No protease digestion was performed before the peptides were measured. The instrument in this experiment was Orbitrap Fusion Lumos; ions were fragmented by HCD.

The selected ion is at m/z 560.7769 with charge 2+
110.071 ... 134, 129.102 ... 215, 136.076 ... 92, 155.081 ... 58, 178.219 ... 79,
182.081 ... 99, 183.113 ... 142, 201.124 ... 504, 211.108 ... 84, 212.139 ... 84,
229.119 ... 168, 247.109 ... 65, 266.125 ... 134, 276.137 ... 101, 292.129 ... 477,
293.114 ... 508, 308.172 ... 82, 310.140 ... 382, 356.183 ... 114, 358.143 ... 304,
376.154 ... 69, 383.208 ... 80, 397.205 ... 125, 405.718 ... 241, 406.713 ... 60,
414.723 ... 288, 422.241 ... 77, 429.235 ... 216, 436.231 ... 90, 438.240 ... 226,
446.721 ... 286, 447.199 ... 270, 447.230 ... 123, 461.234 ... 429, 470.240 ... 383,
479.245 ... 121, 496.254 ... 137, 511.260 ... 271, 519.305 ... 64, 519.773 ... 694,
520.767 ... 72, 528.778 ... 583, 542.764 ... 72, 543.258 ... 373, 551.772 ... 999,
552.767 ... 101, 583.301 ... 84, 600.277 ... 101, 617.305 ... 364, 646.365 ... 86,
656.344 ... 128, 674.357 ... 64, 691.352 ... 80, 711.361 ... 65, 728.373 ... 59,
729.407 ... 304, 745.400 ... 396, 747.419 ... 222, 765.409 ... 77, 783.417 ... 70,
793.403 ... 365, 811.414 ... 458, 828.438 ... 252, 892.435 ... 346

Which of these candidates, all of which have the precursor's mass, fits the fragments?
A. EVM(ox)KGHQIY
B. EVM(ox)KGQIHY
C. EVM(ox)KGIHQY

The peptide is EVM(ox)KGIHQY (C).

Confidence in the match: near certain, 99%
Peak assignments:
- 110.071: imm H
- 136.076: imm Y
- 182.081: y1
- 201.124: a2
- 211.108: b2-18
- 229.119: b2
- 266.125: internal-HQ
- 276.137: internal-M(ox)K
- 292.129: y2-18
- 293.114: y2-17
- 308.172: internal-GIH
- 310.140: y2
- 358.143: b3-18
- 376.154: b3
- 397.205: b7-18^2
- 414.723: y7-64^2
- 436.231: internal-GIHQ
- 446.721: y7^2
- 447.199: y3
- 461.234: b8-18^2
- 470.240: b8^2
- 496.254: y8^2
- 528.778: p-64^2
- 543.258: b5-18
- 551.772: p-18^2
- 600.277: y5-17
- 617.305: y5
- 656.344: b6-18
- 674.357: b6
- 728.373: y6-17
- 745.400: y6
- 747.419: b7-64
- 783.417: a7
- 793.403: b7-18
- 811.414: b7
- 828.438: y7-64
- 892.435: y7